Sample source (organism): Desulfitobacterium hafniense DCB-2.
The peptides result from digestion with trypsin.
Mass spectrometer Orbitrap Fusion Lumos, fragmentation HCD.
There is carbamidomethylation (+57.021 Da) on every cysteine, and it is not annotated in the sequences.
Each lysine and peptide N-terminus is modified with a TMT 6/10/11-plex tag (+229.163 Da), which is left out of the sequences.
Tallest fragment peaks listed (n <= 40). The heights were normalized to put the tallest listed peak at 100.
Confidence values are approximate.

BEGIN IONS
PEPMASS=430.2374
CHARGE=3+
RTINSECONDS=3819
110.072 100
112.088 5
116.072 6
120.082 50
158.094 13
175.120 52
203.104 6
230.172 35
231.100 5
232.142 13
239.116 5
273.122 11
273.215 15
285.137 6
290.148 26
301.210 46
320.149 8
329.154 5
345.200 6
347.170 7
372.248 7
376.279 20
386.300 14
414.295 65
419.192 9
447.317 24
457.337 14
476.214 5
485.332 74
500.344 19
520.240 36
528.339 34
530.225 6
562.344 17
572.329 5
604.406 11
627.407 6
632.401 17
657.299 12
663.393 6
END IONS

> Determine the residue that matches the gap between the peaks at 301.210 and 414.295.
Between the peaks lies a gap of 113.085, matching leucine or isoleucine (L/I), for which the residue mass is 113.084.

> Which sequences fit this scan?
  ALAFHTEDR (confidence 0.99)

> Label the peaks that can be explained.
110.072: immonium H
112.088: immonium R-NH3
120.082: immonium F
158.094: y1-NH3
175.120: y1
203.104: TE-CO internal
230.172: whole tag
231.100: TE internal
239.116: HT internal
273.122: y2-NH3
273.215: a1
285.137: FH internal
290.148: y2
301.210: b1
320.149: y5-H2O++
329.154: y5++
386.300: a2
414.295: b2
419.192: y3
457.337: a3
485.332: b3
520.240: y4
604.406: a4
632.401: b4
657.299: y5

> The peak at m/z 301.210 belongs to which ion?
The m/z 301.210 peak is b1, meaning the first residue (A), charge 1+.

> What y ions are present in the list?
y1, y2, y3, y4 and y5.

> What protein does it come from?
short-chain-enoyl-CoA hydratase (Dhaf_2856, B8FXG0), residues 234 to 242.